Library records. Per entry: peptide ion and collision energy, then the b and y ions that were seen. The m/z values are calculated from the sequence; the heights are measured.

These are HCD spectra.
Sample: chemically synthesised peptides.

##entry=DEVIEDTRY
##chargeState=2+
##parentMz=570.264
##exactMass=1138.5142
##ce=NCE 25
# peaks
- 182.081, 490 "y1"
- 245.077, 749 "b2"
- 338.182, 30 "y2"
- 344.145, 490 "b3"
- 398.695, 50 "y6++"
- 439.230, 150 "y3"
- 448.230, 60 "y7++"
- 457.229, 60 "b4"
- 479.727, 30 "b8++"
- 554.257, 190 "y4"
- 683.299, 679 "y5"
- 796.384, 999 "y6"
- 895.452, 360 "y7"
- 958.448, 190 "b8"
$$$$

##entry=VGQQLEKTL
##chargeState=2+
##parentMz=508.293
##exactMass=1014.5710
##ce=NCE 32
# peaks
- 132.102, 450 "y1"
- 157.097, 490 "b2"
- 233.150, 749 "y2"
- 285.156, 639 "b3"
- 361.245, 999 "y3"
- 366.219, 40 "y6++"
- 413.214, 330 "b4"
- 430.248, 50 "y7++"
- 442.745, 60 "b8++"
- 458.759, 20 "y8++"
- 490.287, 689 "y4"
- 526.298, 200 "b5"
- 603.371, 629 "y5"
- 655.341, 190 "b6"
- 731.430, 460 "y6"
- 783.436, 80 "b7"
- 859.488, 70 "y7"
- 884.484, 200 "b8"
- 916.510, 969 "y8"
$$$$

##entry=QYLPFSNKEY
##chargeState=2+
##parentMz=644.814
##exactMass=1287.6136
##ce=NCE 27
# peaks
- 182.081, 140 "y1"
- 292.129, 430 "b2"
- 311.124, 10 "y2"
- 405.213, 380 "b3"
- 439.219, 50 "y3"
- 442.711, 420 "y7++"
- 499.253, 50 "y8++"
- 553.262, 50 "y4"
- 554.277, 40 "b9++"
- 640.294, 150 "y5"
- 787.362, 70 "y6"
- 850.409, 10 "b7"
- 884.415, 999 "y7"
- 997.499, 230 "y8"
- 1107.547, 30 "b9"
- 1160.562, 20 "y9"
$$$$

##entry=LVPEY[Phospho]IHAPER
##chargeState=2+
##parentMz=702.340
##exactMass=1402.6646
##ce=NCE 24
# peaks
- 213.160, 20 "b2"
- 401.214, 20 "y3"
- 472.251, 10 "y4"
- 596.263, 999 "y9++"
- 645.798, 10 "y10++"
- 1191.519, 70 "y9"
$$$$

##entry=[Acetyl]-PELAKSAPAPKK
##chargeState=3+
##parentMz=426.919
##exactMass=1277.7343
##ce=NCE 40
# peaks
- 147.113, 200 "y1"
- 186.634, 10 "y3++"
- 269.113, 500 "b2"
- 270.679, 70 "y5++"
- 275.208, 220 "y2"
- 372.261, 999 "y3"
- 382.197, 380 "b3"
- 413.761, 30 "y8++"
- 443.298, 220 "y4"
- 453.234, 110 "b4"
- 540.350, 370 "y5"
- 611.388, 90 "y6"
- 668.361, 70 "b6"
- 698.420, 290 "y7"
- 826.515, 70 "y8"
- 897.552, 60 "y9"
$$$$

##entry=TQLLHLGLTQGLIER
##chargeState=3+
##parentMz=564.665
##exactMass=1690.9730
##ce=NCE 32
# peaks
- 175.119, 160 "y1"
- 209.126, 20 "y3++"
- 230.114, 490 "b2"
- 304.162, 140 "y2"
- 343.198, 100 "b3"
- 358.208, 20 "y6++"
- 382.227, 50 "b7++"
- 408.732, 10 "y7++"
- 417.246, 280 "y3"
- 438.769, 20 "b8++"
- 456.282, 20 "b4"
- 489.293, 20 "b9++"
- 530.330, 140 "y4"
- 553.322, 30 "b10++"
- 581.833, 10 "b11++"
- 587.351, 999 "y5"
- 593.341, 100 "b5"
- 618.857, 310 "y11++"
- 675.399, 80 "y12++"
- 706.425, 80 "b6"
- 715.410, 350 "y6"
- 731.941, 210 "y13++"
- 763.446, 180 "b7"
- 795.970, 20 "y14++"
- 816.457, 260 "y7"
- 876.530, 150 "b8"
- 929.541, 60 "y8"
- 977.578, 40 "b9"
- 986.563, 360 "y9"
- 1099.647, 210 "y10"
- 1162.658, 30 "b11"
- 1236.706, 20 "y11"
$$$$

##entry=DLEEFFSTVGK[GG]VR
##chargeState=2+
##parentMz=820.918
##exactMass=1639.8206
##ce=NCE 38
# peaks
- 175.119, 180 "y1"
- 229.118, 569 "b2"
- 274.187, 90 "y2"
- 358.161, 340 "b3"
- 487.203, 230 "b4"
- 516.325, 70 "y3"
- 573.347, 500 "y4"
- 634.272, 50 "b5"
- 672.415, 260 "y5"
- 773.463, 360 "y6"
- 860.495, 999 "y7"
- 1007.563, 939 "y8"
- 1154.632, 509 "y9"
- 1283.674, 240 "y10"
- 1412.717, 80 "y11"
$$$$

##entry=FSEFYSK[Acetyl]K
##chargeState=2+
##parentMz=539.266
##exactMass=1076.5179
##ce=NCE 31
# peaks
- 147.113, 140 "y1"
- 235.108, 450 "b2"
- 284.160, 70 "y4++"
- 317.218, 350 "y2"
- 357.695, 20 "y5++"
- 364.150, 230 "b3"
- 404.250, 679 "y3"
- 465.732, 10 "y7++"
- 511.219, 30 "b4"
- 567.314, 839 "y4"
- 714.382, 919 "y5"
- 843.425, 959 "y6"
- 930.457, 999 "y7"
$$$$

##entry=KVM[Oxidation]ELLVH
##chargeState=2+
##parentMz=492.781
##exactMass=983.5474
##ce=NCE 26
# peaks
- 156.077, 999 "y1"
- 228.171, 40 "b2"
- 255.145, 150 "y2"
- 368.229, 40 "y3"
- 375.206, 20 "b3"
- 379.199, 10 "y6++"
- 428.733, 40 "y7++"
- 481.313, 40 "y4"
- 504.249, 40 "b4"
- 610.356, 40 "y5"
- 617.333, 70 "b5"
- 730.417, 200 "b6"
- 757.391, 180 "y6"
- 829.485, 519 "b7"
- 856.460, 130 "y7"
$$$$

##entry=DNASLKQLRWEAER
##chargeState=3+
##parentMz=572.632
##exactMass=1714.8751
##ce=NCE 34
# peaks
- 175.119, 729 "y1"
- 230.077, 869 "b2"
- 301.114, 130 "b3"
- 304.162, 40 "y2"
- 375.199, 130 "y3"
- 388.146, 40 "b4"
- 423.714, 60 "y6++"
- 480.257, 150 "y7++"
- 504.241, 40 "y4"
- 513.788, 20 "b9++"
- 544.286, 370 "y8++"
- 608.333, 569 "y9++"
- 664.875, 480 "y10++"
- 671.349, 30 "b11++"
- 690.321, 70 "y5"
- 708.391, 999 "y11++"
- 743.910, 689 "y12++"
- 757.384, 20 "b7"
- 771.389, 30 "b13++"
- 800.931, 60 "y13++"
$$$$

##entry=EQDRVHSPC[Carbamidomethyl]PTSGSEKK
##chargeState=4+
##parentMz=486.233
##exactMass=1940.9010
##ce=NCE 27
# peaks
- 138.108, 60 "y2++"
- 147.113, 60 "y1"
- 246.145, 30 "y4++"
- 274.656, 100 "y5++"
- 275.208, 130 "y2"
- 318.172, 180 "y6++"
- 364.178, 70 "y10+++"
- 370.498, 60 "b9+++"
- 383.186, 140 "b6++"
- 393.189, 50 "y11+++"
- 404.250, 20 "y3"
- 417.222, 180 "y8++"
- 426.702, 170 "b7++"
- 436.531, 180 "b11+++"
- 475.228, 160 "b8++"
- 491.282, 110 "y4"
- 497.237, 30 "y9++"
- 523.932, 20 "y14+++"
- 545.763, 180 "y10++"
- 548.304, 450 "y5"
- 555.243, 979 "b9++"
- 562.274, 70 "y15+++"
- 589.280, 120 "y11++"
- 599.272, 70 "b16+++"
- 628.305, 40 "b5"
- 635.336, 999 "y6"
- 654.294, 100 "b11++"
- 726.320, 20 "b13++"
- 736.384, 140 "y7"
- 765.364, 90 "b6"
- 769.836, 20 "b14++"
- 833.436, 130 "y8"
- 852.396, 70 "b7"
$$$$

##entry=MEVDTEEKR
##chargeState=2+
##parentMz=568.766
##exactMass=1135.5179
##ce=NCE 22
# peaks
- 175.119, 130 "y1"
- 261.090, 959 "b2"
- 303.214, 410 "y2"
- 360.159, 210 "b3"
- 432.257, 90 "y3"
- 438.725, 999 "y7++"
- 475.186, 150 "b4"
- 503.246, 350 "y8++"
- 561.299, 110 "y4"
- 662.347, 290 "y5"
- 777.374, 619 "y6"
- 834.319, 160 "b7"
- 876.442, 909 "y7"
- 1005.485, 200 "y8"
$$$$